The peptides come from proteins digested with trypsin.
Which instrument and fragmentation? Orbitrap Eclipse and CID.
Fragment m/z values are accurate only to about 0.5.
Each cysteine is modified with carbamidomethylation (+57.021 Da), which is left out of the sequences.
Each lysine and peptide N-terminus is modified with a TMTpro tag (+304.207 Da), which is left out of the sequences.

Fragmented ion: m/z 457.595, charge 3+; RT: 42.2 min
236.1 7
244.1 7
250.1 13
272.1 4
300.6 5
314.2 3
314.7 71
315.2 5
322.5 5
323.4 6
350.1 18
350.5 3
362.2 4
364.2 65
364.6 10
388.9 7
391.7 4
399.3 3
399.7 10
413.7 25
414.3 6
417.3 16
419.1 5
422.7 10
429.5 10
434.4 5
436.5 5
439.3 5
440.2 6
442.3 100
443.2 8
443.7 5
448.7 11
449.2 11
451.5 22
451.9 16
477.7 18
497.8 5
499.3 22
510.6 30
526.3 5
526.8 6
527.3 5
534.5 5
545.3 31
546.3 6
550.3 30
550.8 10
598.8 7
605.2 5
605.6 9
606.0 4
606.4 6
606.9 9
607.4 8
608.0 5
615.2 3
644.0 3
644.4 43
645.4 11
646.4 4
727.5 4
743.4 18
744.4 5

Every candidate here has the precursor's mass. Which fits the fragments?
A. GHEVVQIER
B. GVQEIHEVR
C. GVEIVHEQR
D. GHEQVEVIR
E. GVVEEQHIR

Answer: A, GHEVVQIER.

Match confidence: confident
Assignments:
417.3,y3
545.3,y4
644.4,y5
743.4,y6
362.2,b1
499.3,b2
314.7,b3++
727.5,b4
364.2,b4++
413.7,b5++
477.7,b6++
598.8,b8++
399.3,y3-H2O
451.9,precursor-H2O+++
546.3,y4 13C
645.4,y5 13C
744.4,y6 13C